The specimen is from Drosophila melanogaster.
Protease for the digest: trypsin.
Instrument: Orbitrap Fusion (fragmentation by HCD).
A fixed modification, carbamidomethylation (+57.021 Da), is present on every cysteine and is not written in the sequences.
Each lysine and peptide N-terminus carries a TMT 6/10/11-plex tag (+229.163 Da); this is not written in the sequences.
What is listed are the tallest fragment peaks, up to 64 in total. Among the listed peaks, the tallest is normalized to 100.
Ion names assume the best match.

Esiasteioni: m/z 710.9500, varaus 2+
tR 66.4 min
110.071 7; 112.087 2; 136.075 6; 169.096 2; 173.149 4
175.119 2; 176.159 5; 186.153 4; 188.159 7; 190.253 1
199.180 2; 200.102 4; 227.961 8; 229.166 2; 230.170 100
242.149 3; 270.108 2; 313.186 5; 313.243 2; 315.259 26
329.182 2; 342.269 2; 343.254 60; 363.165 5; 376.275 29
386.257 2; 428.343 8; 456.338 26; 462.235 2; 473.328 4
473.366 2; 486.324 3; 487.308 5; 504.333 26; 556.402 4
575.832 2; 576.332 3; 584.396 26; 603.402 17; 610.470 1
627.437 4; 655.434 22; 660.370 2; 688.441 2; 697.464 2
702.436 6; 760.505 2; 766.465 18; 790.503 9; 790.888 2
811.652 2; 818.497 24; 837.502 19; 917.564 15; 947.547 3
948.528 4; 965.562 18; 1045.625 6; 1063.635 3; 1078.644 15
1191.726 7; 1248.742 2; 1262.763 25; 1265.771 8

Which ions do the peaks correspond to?
376.275 -> y1 +K, 504.333 -> y2 +Q, 603.402 -> y3 +V, 766.465 -> y4 +Y, 837.502 -> y5 +A, 965.562 -> y6 +Q, 1078.644 -> y7 +I, 343.254 -> b1 +L, 456.338 -> b2 +I, 584.396 -> b3 +Q, 655.434 -> b4 +A, 818.497 -> b5 +Y, 917.564 -> b6 +V, 1045.625 -> b7 +Q, 486.324 -> y2-H2O, 487.308 -> y2-NH3, 948.528 -> y6-NH3, 315.259 -> a1, 428.343 -> a2, 556.402 -> a3, 627.437 -> a4, 790.503 -> a5, 702.436 -> p-NH3++, 200.102 -> internal-QA, 242.149 -> internal-IQ, 313.186 -> internal-IQA, 363.165 -> internal-QAY, 462.235 -> internal-QAYV, 136.075 -> Y immonium, 230.170 -> cleaved tag

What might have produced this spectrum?
1. LIQAYVQK, 99%

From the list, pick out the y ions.
y1, y2, y3, y4, y5, y6 and y7.

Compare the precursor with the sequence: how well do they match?
The theoretical value, m/z 710.9500, yields a relative error of -0.1 ppm.

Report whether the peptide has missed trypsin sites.
None present.